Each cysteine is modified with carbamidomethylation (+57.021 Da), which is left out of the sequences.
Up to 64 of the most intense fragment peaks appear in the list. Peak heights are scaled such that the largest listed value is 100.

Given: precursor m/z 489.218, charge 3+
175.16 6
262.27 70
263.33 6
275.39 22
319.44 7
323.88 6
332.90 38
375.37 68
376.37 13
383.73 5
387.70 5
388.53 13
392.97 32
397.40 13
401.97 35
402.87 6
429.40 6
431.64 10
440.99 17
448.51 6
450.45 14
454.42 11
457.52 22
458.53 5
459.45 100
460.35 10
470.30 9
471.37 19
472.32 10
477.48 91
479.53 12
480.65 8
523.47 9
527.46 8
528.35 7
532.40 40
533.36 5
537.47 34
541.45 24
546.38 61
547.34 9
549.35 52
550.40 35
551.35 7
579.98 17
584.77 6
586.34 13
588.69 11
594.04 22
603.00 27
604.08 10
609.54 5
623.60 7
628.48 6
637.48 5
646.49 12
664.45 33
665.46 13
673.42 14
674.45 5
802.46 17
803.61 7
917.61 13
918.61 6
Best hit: [Acetyl]-M[Oxidation]EGGGKPNSSSNSR
Reliability: fairly confident
Mods: acetylation on the N-terminus and oxidation on M1; Matched intensity: 9%; Bond coverage: 2 of 13; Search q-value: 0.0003; Protein: Potassium/sodium hyperpolarization-activated cyclic nucleotide-gated channel 1 (HCN1, O60741); Position in protein: 1-14; Measured neutral mass: 1464.632 Da
Labelled peaks: 175.16 = y1, 262.27 = y2, 603.00 = b12++, 646.49 = b13++

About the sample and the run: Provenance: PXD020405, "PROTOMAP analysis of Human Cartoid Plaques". The sample comes from Homo sapiens. Recorded for this sample: material: carotid atherosclerotic plaque tissue; clinical group: carotid atherosclerosis; method: SDS-PAGE in-gel tryptic digest, label-free LC-MS/MS; fraction: gel band 20. Digestion protease: trypsin. How were the ions fragmented? By CID. Fragments were measured at unit resolution, so match them within 0.5 m/z.